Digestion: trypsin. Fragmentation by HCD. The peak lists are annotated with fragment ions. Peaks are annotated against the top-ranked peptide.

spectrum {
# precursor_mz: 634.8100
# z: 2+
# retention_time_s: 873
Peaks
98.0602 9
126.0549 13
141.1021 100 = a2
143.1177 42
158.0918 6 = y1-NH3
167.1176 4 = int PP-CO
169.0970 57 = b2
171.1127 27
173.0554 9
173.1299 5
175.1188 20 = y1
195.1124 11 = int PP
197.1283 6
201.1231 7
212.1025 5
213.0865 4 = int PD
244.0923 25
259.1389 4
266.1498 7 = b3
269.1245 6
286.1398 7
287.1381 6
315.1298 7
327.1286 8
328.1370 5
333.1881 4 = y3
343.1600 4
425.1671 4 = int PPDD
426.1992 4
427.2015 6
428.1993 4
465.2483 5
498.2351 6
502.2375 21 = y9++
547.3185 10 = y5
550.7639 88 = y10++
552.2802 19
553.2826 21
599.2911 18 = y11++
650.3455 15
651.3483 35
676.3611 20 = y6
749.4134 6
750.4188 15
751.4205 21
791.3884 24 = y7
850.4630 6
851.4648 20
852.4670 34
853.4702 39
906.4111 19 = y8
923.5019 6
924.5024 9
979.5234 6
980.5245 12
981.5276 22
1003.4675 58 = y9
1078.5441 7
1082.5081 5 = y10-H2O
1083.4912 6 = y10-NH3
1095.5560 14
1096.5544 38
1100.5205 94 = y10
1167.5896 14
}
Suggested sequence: APPPDDETLASR (99%)
Modifications: none | Precursor mass error: +0.8 ppm | Observed mass: 1267.605 Da | Order not fixed by the main ion series: T8-L9, A10-S11